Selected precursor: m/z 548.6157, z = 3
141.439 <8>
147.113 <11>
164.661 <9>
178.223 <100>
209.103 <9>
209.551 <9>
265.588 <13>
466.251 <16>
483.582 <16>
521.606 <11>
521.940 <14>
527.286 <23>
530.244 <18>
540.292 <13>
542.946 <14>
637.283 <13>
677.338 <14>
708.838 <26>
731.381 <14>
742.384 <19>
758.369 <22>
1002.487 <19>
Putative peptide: KVDWLTEK[+114.0429]M[+15.9949]HAR, probable, 90%
Modified residues: a diglycine remnant of ubiquitin on K8 and oxidation on M9
Chemical formula: C71H114N22O21S
Error: +0.2 ppm
Measured neutral mass: 1642.825 Da
Peak assignments: 466.251 y4-CH4SO; 527.286 p-CH4SO³⁺; 530.244 y4; 542.946 p-NH3³⁺; 708.838 y10²⁺; 758.369 y11²⁺; 1002.487 y7

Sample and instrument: The biological source of the sample is Homo sapiens. Protein digestion was performed with trypsin. Instrument: Orbitrap Fusion Lumos, HCD.